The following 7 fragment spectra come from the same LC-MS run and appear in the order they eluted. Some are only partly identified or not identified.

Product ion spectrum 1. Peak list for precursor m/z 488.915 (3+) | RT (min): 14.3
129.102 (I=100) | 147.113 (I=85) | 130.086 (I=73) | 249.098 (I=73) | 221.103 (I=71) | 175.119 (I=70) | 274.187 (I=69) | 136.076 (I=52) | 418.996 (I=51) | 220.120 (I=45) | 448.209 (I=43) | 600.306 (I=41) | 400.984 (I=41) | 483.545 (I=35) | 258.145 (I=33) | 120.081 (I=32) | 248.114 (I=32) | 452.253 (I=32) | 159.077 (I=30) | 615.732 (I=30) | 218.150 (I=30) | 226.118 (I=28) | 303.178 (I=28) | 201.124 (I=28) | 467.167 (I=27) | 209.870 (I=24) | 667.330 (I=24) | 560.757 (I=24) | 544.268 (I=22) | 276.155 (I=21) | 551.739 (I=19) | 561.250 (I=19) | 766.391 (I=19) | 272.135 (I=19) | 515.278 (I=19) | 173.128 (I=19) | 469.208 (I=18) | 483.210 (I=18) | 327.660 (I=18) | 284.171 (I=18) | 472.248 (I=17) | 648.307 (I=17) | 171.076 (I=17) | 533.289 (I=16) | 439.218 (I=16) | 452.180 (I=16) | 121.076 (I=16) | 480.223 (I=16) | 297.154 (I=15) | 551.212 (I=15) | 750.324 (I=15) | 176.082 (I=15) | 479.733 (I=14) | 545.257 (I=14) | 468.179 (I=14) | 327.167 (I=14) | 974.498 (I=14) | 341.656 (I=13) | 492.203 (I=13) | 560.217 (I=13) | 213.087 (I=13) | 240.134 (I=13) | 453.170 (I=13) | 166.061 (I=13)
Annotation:
y1-H2O+: 129.10
y1-NH3+: 130.09
Imm-Y: 136.08
y1+: 147.11
b2-H2O+: 248.11
b2-NH3+: 249.10
y2-H2O+: 258.15
y2+: 276.16
internal PQA: 297.15
b6-NH3++: 341.66
y3+: 439.22
b8-H2O++: 448.21
b5-H2O+: 544.27
y10++: 600.31
internal PQAHVD: 648.31
y5+: 667.33
y6+: 766.39
y8+: 974.50
What it could be:
- QHPQAHVDIYEK (very high, 99%)

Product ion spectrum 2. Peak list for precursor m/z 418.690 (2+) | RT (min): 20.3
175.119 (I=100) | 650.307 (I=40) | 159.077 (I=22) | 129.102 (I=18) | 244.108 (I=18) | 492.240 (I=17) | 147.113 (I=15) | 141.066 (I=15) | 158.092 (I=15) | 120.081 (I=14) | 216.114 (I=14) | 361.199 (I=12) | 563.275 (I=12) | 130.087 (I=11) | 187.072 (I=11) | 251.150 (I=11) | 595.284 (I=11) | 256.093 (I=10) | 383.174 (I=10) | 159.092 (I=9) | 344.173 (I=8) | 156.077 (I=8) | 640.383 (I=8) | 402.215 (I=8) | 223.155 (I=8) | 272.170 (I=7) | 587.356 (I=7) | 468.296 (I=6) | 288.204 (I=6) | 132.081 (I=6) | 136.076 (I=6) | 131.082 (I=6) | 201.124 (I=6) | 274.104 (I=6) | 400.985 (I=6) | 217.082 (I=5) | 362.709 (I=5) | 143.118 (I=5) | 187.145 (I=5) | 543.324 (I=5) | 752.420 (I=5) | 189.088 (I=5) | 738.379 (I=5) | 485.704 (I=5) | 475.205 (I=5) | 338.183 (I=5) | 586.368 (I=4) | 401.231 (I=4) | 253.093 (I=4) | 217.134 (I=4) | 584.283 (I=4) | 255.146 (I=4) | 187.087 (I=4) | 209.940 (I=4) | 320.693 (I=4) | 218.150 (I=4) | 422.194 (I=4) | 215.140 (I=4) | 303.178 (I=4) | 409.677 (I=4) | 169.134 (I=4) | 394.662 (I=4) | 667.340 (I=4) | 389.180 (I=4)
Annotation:
y1-NH3+: 158.09
a2+: 159.08
Imm-W: 159.09
y1+: 175.12
b2+: 187.07
internal ES-CO: 189.09
internal ES: 217.08
b3-H2O+: 256.09
b3+: 274.10
y2-NH3+: 344.17
y2+: 361.20
y3+: 492.24
y4+: 563.28
y5+: 650.31
What it could be:
- GESAMWR (very high, 98%)

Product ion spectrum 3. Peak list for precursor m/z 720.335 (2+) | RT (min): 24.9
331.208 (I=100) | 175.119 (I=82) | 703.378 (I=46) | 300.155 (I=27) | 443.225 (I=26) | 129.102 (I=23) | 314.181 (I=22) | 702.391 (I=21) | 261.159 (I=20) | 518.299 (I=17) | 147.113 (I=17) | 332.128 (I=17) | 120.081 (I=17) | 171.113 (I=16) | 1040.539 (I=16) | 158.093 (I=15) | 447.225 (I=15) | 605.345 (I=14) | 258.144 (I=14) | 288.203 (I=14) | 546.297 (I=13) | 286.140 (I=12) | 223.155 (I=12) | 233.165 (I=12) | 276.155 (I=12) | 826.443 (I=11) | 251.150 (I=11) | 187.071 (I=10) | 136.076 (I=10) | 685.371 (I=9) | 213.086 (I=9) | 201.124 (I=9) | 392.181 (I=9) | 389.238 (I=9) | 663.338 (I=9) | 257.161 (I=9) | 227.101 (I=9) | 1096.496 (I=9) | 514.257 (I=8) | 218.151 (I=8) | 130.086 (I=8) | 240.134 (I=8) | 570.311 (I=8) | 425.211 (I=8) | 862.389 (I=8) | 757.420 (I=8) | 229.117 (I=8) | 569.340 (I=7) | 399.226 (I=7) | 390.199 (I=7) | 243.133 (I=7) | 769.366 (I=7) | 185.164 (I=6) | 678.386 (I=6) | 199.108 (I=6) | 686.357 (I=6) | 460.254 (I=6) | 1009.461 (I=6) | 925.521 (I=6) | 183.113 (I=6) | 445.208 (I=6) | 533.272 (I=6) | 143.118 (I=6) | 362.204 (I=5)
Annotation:
Imm-F: 120.08
y1-H2O+: 129.10
y1-NH3+: 130.09
y1+: 147.11
b2-H2O+: 213.09
y2+: 261.16
y3+: 362.20
y7+: 862.39
y8+: 1009.46
y9+: 1096.50
What it could be:
- ETLSFNEQETNK (high, 90%)

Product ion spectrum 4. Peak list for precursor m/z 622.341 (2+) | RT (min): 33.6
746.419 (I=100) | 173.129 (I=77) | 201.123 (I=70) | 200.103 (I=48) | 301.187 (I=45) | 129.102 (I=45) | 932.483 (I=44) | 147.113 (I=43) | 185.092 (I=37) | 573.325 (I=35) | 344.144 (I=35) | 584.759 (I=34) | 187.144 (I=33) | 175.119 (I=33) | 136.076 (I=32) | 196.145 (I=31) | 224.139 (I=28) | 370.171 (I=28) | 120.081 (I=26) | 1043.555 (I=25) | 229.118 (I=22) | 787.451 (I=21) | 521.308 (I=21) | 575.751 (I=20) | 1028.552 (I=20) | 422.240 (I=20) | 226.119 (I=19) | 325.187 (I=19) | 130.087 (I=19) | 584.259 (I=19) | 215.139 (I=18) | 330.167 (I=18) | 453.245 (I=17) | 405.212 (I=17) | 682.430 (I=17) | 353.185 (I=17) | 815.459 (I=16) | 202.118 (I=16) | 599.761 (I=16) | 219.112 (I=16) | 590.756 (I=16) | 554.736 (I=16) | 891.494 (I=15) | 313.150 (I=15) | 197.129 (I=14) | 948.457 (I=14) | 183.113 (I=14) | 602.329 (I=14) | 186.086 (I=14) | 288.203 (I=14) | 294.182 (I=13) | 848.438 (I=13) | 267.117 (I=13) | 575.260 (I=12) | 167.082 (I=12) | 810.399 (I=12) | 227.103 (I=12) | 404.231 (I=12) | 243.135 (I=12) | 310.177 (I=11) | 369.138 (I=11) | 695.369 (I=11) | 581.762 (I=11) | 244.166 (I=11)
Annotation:
y1-H2O+: 129.10
y1-NH3+: 130.09
Imm-Y: 136.08
y1+: 147.11
a2+: 201.12
b2+: 229.12
y2+: 310.18
b3+: 344.14
y6+: 787.45
What it could be:
- LDDIVQHIYK (moderate, 75%)
- TVEVLEPEVTK (very low, 5%)

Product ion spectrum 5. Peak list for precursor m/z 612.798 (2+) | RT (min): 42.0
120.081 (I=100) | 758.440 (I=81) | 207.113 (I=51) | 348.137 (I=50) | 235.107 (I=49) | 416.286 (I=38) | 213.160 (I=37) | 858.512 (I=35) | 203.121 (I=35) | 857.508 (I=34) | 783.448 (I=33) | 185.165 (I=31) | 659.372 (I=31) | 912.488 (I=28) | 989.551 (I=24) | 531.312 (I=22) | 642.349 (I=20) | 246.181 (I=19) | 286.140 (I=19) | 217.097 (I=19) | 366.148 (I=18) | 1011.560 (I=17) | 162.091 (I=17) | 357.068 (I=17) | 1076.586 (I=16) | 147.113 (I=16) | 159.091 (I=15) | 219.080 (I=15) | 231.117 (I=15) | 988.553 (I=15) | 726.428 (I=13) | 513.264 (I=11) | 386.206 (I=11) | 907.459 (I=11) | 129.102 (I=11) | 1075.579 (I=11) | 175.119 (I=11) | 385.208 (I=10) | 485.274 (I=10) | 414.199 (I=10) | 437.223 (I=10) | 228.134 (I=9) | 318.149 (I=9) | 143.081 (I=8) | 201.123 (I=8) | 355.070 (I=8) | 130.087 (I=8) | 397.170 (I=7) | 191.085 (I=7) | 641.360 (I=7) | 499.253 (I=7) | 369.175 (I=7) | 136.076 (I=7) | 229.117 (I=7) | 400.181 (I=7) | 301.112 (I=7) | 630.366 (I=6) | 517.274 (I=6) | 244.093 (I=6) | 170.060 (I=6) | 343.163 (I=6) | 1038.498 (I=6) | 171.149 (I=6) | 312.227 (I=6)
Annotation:
Imm-Y: 136.08
Imm-W: 159.09
y1+: 175.12
y4-H2O+: 499.25
y4+: 517.27
y5+: 630.37
y7+: 907.46
y8+: 1038.50
What it could be:
- WMNYLEVNR (high, 90%)
Looks chimeric with: VLVEGPLNNLR (2+, m/z 612.36): b2+ 213.16, b3+ 312.23, y6+ 726.43, y7+ 783.45, y8+ 912.49, y9+ 1011.56

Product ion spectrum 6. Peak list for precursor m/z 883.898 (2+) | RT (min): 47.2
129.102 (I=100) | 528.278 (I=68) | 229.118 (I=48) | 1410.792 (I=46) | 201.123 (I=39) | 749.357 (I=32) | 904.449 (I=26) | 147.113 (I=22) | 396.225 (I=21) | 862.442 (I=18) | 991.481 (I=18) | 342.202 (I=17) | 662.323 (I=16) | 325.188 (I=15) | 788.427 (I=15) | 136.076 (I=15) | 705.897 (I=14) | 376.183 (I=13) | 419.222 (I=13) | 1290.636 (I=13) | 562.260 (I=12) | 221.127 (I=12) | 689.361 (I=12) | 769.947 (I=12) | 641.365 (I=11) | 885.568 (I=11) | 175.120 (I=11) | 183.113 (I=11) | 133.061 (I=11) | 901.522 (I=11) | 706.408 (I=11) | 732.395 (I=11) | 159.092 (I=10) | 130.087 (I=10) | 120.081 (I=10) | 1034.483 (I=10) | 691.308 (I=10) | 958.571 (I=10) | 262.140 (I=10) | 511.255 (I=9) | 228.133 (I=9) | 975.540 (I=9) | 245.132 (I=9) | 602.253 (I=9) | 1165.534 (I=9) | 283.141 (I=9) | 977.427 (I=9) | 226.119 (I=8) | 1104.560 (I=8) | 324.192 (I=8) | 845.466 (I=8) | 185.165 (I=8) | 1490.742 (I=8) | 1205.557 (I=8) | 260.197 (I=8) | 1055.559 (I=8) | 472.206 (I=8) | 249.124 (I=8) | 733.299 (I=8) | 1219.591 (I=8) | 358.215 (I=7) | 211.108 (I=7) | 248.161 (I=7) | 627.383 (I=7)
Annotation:
Imm-F: 120.08
y1-H2O+: 129.10
y1-NH3+: 130.09
y1+: 147.11
Imm-W: 159.09
a2+: 221.13
b2+: 249.12
y2+: 262.14
y3+: 376.18
y4+: 562.26
b5+: 602.25
y5+: 691.31
b6+: 733.30
b8+: 977.43
y8+: 1034.48
y9+: 1165.53
b10+: 1205.56
What it could be:
- TFTDHMLMVEWNDK (very high, 99%)

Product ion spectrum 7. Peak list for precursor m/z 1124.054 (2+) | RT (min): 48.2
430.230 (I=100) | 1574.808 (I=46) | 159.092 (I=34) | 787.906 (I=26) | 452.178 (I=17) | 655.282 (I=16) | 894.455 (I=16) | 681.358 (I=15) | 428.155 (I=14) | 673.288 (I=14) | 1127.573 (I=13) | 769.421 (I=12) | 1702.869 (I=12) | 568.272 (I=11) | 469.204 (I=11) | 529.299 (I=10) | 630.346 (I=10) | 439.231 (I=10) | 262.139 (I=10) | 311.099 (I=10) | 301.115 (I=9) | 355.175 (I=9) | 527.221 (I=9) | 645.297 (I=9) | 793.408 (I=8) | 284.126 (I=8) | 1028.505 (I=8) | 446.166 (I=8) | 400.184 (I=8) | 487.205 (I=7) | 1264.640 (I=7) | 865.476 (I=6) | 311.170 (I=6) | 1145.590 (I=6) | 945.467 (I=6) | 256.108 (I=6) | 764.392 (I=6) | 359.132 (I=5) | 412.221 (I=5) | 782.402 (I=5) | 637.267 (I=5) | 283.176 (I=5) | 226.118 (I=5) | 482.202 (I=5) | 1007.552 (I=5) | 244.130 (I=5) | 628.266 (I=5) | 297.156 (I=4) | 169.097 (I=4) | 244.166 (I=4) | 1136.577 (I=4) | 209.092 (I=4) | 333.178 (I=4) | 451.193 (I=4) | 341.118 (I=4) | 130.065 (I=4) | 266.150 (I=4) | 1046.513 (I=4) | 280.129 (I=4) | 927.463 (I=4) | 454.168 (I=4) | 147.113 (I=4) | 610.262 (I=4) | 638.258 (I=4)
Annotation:
y1+: 147.11
Imm-W: 159.09
internal AP: 169.10
internal GAP: 226.12
y2-H2O+: 244.13
y2+: 262.14
internal PAD: 284.13
internal PGGV: 311.17
y3+: 333.18
b3+: 359.13
y4-H2O+: 412.22
b4-H2O+: 428.16
y4+: 430.23
internal PGGVQ: 439.23
b4+: 446.17
b5-H2O+: 527.22
y5+: 529.30
internal PGGVQE: 568.27
y6+: 630.35
a7+: 645.30
b7-H2O+: 655.28
b7+: 673.29
y15++: 787.91
y7+: 793.41
y8+: 894.46
y10+: 1136.58
y11+: 1264.64
y15+: 1574.81
y17+: 1702.87
What it could be:
- GDWSVGAPGGVQEITYTVPADK (very high, 99%)

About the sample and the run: This sample is of Homo sapiens origin. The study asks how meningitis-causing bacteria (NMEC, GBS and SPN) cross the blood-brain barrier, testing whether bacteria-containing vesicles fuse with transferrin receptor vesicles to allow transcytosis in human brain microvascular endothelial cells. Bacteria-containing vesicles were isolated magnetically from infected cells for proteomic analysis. Bacteria cross-linked to magnetic beads infected HBMECs (4 h); cells lysed by needle, bacteria-containing vesicles isolated magnetically, boiled in SDS buffer, SDS-PAGE; LC-MS/MS on Q Exactive HF, Proteome Discoverer. Sample details: strain: HBMEC (human brain microvascular endothelial cells). Digest: trypsin. Instrument used: Q Exactive HF. Fragmentation used: HCD.